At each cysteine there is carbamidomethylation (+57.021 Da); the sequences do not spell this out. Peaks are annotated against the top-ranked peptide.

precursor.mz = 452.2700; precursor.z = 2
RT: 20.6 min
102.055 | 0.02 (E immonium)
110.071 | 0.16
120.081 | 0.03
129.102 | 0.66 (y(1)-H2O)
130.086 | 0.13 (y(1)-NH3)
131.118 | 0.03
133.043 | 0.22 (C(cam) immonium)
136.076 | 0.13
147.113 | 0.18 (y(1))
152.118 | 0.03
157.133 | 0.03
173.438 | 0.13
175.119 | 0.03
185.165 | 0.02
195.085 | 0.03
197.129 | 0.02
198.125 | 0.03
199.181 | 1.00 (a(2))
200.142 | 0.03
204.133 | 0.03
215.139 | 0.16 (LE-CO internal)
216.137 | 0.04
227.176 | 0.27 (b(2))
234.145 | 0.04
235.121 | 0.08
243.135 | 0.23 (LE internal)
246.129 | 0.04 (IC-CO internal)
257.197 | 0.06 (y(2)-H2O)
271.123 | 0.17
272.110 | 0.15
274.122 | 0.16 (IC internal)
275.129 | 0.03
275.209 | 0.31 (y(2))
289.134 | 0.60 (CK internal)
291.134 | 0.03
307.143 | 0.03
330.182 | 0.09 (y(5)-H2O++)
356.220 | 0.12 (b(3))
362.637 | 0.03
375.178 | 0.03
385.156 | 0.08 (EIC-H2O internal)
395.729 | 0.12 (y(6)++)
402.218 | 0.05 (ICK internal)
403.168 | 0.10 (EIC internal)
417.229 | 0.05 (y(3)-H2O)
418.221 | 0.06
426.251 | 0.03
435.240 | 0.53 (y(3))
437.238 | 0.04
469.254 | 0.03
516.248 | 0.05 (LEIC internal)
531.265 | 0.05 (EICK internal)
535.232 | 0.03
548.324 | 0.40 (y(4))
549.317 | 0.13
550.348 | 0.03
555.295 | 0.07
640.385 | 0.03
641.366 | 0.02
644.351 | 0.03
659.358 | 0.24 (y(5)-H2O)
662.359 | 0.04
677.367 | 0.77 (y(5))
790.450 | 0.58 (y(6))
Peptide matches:
- ILEICKK | 99%
Modifications: only the fixed ones
Elemental formula: C40H74N10O11S
Precursor mass error: -0.5 ppm
Protein: cysteine-S-conjugate beta-lyase (hly, D5RAN2)
Protein positions: 190-196
Organism: Fusobacterium nucleatum
Neutral mass: 902.525 Da
Order not shown by the fragments: none

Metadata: The sample is from Fusobacterium nucleatum subsp. nucleatum ATCC 23726. Sample details: strain: ATCC 23726. Protease used: trypsin. Run on Orbitrap Fusion, fragmented with HCD.